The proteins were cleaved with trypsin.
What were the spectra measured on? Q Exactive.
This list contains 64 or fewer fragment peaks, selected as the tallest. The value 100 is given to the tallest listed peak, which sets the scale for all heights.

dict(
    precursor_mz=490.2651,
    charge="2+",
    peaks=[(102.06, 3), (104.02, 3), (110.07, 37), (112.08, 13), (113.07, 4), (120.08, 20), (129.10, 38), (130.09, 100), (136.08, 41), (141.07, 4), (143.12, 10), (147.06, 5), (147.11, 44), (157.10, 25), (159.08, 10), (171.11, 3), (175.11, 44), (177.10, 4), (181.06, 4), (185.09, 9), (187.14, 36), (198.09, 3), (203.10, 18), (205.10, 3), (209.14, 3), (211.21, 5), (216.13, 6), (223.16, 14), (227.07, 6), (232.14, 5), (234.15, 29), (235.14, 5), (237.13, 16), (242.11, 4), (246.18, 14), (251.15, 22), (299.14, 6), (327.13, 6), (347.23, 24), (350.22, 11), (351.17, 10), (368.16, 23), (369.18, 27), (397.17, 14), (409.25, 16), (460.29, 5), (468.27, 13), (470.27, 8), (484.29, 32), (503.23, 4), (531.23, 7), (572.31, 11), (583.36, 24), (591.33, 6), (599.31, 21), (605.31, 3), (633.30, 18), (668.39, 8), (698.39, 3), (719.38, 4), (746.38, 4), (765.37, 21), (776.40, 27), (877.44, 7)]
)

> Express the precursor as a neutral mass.
978.516 Da [(m/z − 1.00728) × 2].

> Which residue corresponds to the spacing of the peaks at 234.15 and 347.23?
The residue matching the gap of 113.08 is leucine or isoleucine (L/I), residue mass 113.08.

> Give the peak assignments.
130.09 -> y1-NH3 | 147.11 -> y1 | 129.10 -> y1-H2O | 110.07 -> imm(H) | 484.29 -> y4 | 234.15 -> y2 | 369.18 -> a4 | 583.36 -> y5 | 347.23 -> y3 | 633.30 -> b6 | 397.17 -> b4 | 350.22 -> int. LVH | 216.13 -> y2-H2O | 227.07 -> b2 | 746.38 -> b7

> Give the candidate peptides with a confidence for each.
[-17.0265]-QDGLVHISK
Confidence in the match: 99%
Lower-ranked matches: none close

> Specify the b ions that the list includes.
b2, b4, b6 and b7.

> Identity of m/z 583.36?
It is y5 at m/z 583.36: the last 5 residues (VHISK), charge 1+.

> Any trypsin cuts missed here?
No missed cleavages.

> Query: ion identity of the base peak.
Assignment for m/z 130.09: y1-NH3, i.e. the last residue (K), charge 1+ after loss of ammonia.